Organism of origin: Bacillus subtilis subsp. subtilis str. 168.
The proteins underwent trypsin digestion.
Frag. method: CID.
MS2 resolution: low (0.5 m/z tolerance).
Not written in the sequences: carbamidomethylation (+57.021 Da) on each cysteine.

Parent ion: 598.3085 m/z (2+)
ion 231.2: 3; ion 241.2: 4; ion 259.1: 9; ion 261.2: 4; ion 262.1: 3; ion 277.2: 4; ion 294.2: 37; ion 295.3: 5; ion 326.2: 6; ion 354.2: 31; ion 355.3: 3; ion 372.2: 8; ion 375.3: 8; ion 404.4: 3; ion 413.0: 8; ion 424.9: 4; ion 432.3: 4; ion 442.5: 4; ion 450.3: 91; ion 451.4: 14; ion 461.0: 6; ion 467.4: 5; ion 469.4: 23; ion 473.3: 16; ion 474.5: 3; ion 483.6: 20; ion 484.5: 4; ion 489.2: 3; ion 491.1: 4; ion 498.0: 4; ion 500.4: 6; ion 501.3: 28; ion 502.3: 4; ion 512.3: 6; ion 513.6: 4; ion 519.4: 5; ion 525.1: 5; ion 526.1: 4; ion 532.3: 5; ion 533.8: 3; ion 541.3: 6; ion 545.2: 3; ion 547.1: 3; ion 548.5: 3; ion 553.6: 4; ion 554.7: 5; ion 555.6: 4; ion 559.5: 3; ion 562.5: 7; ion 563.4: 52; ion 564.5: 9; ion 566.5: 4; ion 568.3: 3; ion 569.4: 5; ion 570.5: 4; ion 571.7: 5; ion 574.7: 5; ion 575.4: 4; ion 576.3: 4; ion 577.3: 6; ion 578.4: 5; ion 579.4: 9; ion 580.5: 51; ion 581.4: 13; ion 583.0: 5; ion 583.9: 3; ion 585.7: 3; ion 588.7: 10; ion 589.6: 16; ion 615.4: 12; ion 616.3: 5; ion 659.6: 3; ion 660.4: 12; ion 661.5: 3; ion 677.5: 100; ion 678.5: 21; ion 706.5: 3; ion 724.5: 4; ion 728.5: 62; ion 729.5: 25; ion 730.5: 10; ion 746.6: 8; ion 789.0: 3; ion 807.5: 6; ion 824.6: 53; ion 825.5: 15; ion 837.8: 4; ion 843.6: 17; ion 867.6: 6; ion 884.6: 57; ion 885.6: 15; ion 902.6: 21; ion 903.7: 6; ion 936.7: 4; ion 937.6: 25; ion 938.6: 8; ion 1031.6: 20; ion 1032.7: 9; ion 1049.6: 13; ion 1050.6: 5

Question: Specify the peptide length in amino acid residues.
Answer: 9 residues.

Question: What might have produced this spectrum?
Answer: EELFNLRFQ - almost certain, 99%

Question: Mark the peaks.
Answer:
y2 294.2
y3 450.3
y4 563.4
y5 677.5
y6 824.6
y7 937.6
y7++ 469.4
b2 259.1
b3 372.2
b4 519.4
b6 746.6
b7 902.6
b8 1049.6
y2-NH3 277.2
y3-H2O 432.3
y5-NH3 660.4
y6-NH3 807.5
b2-H2O 241.2
b3-H2O 354.2
b4-H2O 501.3
b5-H2O 615.4
b6-H2O 728.5
b7-H2O 884.6
b8-H2O 1031.6
a2 231.2
parent-H2O++ 589.6
b3-H2O isotope 355.3
y3 isotope 451.4
b4-H2O isotope 502.3
y4 isotope 564.5
y5-NH3 isotope 661.5
y5 isotope 678.5
y6 isotope 825.5
b7 isotope 903.7
y7 isotope 938.6
b8-H2O isotope 1032.7
b8 isotope 1050.6

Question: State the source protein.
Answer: Large ribosomal subunit protein uL29 (rpmC, P12873), residues 23 to 31.